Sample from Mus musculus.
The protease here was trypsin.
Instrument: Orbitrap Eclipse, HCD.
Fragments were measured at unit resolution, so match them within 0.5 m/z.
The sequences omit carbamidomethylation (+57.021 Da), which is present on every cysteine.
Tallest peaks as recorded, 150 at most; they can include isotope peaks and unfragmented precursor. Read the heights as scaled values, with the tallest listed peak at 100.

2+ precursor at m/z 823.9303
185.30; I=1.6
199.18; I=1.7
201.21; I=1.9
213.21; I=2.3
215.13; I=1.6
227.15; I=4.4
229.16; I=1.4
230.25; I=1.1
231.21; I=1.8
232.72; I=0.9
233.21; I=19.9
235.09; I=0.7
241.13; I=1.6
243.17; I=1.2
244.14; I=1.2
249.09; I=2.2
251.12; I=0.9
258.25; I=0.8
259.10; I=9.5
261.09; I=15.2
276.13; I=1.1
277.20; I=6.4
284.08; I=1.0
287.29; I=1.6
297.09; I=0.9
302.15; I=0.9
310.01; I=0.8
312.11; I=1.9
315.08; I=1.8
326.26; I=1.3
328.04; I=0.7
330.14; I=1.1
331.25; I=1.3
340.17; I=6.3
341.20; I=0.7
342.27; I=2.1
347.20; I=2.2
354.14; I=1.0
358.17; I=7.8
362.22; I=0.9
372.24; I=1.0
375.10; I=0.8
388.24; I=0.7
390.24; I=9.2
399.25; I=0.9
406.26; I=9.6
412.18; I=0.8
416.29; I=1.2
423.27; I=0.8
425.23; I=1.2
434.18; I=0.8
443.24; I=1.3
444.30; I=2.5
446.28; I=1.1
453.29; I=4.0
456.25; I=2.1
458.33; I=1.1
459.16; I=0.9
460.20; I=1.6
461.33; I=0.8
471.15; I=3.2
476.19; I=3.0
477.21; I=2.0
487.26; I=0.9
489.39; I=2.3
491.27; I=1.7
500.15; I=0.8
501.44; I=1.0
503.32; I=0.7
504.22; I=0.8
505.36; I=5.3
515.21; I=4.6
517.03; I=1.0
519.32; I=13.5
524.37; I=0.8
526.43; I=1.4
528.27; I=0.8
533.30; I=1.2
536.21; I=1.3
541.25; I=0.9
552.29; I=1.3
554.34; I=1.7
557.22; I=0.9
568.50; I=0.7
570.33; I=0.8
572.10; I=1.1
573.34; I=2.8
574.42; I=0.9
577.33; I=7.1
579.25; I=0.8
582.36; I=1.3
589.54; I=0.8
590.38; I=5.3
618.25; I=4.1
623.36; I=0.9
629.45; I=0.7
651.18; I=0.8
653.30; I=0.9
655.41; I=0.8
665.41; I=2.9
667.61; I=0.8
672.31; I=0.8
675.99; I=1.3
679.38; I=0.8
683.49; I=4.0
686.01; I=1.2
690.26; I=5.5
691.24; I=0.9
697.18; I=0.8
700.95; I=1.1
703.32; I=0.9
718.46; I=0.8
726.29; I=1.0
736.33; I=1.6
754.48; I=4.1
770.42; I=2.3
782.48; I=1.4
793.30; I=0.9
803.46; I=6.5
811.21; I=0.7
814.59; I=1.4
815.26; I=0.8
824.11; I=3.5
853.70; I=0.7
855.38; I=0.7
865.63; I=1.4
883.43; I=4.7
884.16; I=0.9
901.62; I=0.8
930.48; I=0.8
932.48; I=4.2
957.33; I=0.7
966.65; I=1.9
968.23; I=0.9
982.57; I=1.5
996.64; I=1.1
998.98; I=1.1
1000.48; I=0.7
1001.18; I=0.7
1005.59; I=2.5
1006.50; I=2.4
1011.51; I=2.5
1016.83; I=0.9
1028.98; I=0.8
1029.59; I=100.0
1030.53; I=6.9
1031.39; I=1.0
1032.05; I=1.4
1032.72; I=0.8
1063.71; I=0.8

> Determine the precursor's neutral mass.
Taking the proton mass 1.00728 off the m/z and then multiplying by 2 gives 1645.846 Da.

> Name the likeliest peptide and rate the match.
LFEEVPELLTEAEK
Confidence: 0.99

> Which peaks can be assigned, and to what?
347.20 y3
476.19 y4
577.33 y5
690.26 y6
803.46 y7
932.48 y8
1029.59 y9
261.09 b2
390.24 b3
519.32 b4
618.25 b5
259.10 y2-NH3
1011.51 y9-H2O
233.21 a2
590.38 a5
691.24 y6 13C
1030.53 y9 13C

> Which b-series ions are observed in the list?
b2, b3, b4 and b5.

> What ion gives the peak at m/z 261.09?
m/z 261.09 = b2; the first 2 residues (LF), charge 1+.

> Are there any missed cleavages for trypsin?
Zero missed sites.